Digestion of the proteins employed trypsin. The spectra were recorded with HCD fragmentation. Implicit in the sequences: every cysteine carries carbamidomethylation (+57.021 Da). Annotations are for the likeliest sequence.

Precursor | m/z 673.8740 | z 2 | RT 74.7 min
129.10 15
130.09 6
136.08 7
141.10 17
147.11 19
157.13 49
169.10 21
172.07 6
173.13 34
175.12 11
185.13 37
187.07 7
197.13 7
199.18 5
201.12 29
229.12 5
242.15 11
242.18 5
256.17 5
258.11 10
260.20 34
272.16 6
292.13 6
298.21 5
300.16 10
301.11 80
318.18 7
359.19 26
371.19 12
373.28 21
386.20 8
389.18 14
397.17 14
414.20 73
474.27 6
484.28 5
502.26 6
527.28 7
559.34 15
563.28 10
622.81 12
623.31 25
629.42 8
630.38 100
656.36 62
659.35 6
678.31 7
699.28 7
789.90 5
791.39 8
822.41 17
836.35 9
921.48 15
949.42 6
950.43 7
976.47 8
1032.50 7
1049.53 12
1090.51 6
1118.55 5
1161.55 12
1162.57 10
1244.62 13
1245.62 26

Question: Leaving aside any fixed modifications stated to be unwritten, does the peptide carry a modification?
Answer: No modification to report.

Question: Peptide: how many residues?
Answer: The peptide is 12 residues long.

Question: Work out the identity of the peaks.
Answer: a2 at 157.13, b2 at 185.13, y1 at 147.11, y7 at 822.41, y8 at 921.48, y1-H2O at 129.10, y9 at 1049.53, imm(Y) at 136.08, y9-NH3 at 1032.50, y3 at 318.18, y6 at 659.35, y1-NH3 at 130.09, b3 at 298.21

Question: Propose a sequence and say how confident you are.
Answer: ALLQVYNQVGNK
Probability correct: 0.99

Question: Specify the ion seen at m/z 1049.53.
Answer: m/z 1049.53 represents y9, namely the last 9 residues (QVYNQVGNK), charge 1+.